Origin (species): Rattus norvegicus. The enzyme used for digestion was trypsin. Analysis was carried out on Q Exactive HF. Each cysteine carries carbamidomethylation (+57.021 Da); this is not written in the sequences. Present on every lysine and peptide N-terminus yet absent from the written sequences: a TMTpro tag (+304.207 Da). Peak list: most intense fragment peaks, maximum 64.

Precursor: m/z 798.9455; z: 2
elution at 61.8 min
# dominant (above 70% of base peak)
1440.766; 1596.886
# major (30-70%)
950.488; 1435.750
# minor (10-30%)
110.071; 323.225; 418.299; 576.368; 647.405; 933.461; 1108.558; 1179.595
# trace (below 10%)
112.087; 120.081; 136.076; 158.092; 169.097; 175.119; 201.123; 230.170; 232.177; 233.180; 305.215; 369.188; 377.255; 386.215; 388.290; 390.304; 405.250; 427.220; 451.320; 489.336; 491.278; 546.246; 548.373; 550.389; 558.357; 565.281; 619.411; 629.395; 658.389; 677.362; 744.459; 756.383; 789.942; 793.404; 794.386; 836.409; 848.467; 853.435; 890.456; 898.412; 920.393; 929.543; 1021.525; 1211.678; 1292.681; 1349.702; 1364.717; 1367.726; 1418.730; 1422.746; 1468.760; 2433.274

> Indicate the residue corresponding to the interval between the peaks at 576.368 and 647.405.
The gap equals 71.037 and corresponds to alanine (A), which has a residue mass of 71.037.

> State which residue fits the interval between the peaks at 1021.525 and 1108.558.
A residue mass of 87.032, that of serine (S), matches the observed gap of 87.033.

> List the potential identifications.
* LASAPPPLCPGGR (0.99)

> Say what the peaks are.
112.087 [immonium R-NH3] | 158.092 [y1-NH3] | 175.119 [y1] | 305.215 [whole tag] | 369.188 [y4-NH3] | 386.215 [y4] | 390.304 [a1] | 405.250 [internal PPPL] | 418.299 [b1] | 427.220 [y8^2] | 489.336 [b2] | 546.246 [y5] | 548.373 [a3] | 558.357 [b3-H2O] | 565.281 [internal PPPLC] | 576.368 [b3] | 619.411 [a4] | 629.395 [b4-H2O] | 647.405 [b4] | 744.459 [b5] | 756.383 [y7] | 789.942 [p-H2O^2] | 836.409 [y8-NH3] | 853.435 [y8] | 933.461 [y9-NH3] | 950.488 [y9] | 1021.525 [y10] | 1108.558 [y11] | 1179.595 [y12] | 1211.678 [b9] | 1596.886 [p]

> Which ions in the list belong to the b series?
b1, b2, b3, b4, b5 and b9.

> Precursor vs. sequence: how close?
Calculation gives m/z 798.9462, hence an error of -0.9 ppm.

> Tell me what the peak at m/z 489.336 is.
That's b2 at m/z 489.336, in other words the first 2 residues (LA), charge 1+.

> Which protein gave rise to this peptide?
5'-3' exonuclease PLD3 (Pld3, Q5FVH2), residues 290 to 302.